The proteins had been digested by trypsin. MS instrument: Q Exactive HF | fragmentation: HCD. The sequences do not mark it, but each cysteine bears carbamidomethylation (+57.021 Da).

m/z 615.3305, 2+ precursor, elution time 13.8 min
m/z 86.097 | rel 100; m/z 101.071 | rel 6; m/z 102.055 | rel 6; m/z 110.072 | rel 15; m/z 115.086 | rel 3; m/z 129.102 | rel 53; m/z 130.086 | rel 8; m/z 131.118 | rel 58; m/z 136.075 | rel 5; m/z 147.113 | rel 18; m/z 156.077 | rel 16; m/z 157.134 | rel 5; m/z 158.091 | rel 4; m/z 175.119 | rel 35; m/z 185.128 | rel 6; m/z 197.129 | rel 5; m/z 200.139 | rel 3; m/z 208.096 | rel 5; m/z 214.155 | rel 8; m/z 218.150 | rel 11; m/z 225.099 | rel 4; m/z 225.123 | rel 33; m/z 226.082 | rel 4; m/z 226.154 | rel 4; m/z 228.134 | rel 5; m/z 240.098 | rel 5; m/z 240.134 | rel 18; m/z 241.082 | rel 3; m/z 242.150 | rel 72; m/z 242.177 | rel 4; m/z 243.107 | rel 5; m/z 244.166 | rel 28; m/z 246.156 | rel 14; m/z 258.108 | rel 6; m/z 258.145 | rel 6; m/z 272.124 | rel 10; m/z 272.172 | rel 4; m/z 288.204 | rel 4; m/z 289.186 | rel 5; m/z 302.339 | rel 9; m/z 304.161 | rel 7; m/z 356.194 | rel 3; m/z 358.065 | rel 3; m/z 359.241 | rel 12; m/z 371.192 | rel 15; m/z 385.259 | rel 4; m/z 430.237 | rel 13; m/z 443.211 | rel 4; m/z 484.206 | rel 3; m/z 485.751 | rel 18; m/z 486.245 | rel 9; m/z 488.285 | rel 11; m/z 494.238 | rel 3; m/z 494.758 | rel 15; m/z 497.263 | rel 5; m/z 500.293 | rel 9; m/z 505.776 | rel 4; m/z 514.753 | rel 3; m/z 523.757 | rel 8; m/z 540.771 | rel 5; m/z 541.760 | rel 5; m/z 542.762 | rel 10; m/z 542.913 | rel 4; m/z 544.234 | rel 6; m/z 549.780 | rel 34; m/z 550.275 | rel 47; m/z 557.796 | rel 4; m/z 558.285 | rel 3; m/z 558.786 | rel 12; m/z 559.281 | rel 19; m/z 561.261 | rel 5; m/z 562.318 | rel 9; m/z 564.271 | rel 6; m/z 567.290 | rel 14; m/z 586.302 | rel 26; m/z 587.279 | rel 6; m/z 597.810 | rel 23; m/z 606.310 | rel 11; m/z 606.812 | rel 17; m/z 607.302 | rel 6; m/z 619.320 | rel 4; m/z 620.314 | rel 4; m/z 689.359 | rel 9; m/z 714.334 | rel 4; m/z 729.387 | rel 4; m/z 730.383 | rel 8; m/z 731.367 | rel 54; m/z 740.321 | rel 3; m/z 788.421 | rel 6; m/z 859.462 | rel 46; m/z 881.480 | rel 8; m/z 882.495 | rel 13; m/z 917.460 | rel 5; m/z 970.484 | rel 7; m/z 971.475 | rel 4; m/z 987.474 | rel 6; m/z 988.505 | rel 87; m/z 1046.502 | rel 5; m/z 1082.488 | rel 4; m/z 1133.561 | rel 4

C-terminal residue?
Arginine, R.

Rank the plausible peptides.
LQEKDQEIAR (0.99)

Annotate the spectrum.
86.097 -> imm(L/I); 101.071 -> imm(Q); 102.055 -> imm(E); 157.134 -> internal IA-CO; 158.091 -> y1-NH3; 175.119 -> y1; 185.128 -> internal IA; 214.155 -> a2; 225.123 -> b2-NH3; 240.098 -> internal QE-H2O; 240.134 -> internal EK-H2O; 242.150 -> b2; 246.156 -> y2; 258.108 -> internal QE; 258.145 -> internal EK; 359.241 -> y3; 371.192 -> b3; 430.237 -> y7 2+; 485.751 -> y8-H2O 2+; 486.245 -> y8-NH3 2+; 488.285 -> y4; 494.758 -> y8 2+; 549.780 -> y9-H2O 2+; 550.275 -> y9-NH3 2+; 558.786 -> y9 2+; 606.812 -> p-NH3 2+; 714.334 -> y6-NH3; 731.367 -> y6; 859.462 -> y7; 971.475 -> y8-NH3; 988.505 -> y8

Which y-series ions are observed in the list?
y1, y2, y3, y4, y6, y7, y8 and y9.